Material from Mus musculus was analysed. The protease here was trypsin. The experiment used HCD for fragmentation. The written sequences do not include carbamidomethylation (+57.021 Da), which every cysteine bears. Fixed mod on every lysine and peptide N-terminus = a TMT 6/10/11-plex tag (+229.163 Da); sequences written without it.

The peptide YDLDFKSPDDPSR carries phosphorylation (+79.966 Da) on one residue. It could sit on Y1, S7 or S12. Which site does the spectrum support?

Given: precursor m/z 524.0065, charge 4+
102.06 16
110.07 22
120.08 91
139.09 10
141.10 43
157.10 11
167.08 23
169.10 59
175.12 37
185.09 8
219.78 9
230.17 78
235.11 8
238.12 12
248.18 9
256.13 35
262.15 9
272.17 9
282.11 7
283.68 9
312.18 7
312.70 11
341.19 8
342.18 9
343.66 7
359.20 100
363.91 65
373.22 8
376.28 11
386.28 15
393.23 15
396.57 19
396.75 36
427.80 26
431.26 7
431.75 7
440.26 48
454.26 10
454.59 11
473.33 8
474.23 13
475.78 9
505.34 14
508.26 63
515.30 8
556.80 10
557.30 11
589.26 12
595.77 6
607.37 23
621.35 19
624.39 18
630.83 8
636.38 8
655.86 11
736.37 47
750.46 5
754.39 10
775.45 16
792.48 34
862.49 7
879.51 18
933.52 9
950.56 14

The residue carrying it is S7: YDLDFKS[Phospho]PDDPSR. y3 at 359.20, y4 at 474.23 and y5 at 589.26 can be explained by S7 but not by S12. Putting the modification on S7 matches b2 at 508.26, b3 at 621.35 and b4 at 736.37; putting it on Y1 does not.

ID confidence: almost certain, 99%
Peak annotations: y3 359.20; imm. F 120.08; intact tag 230.17; b2 508.26; b4 736.37; y1 175.12; b3 621.35; b1 393.23; y4 474.23; y5 589.26; y8-H3PO4^2+ M+1 557.30; y8-H3PO4^2+ 556.80; y3-NH3 342.18; y2 262.15; y3-H2O 341.19; y6^2+ 343.66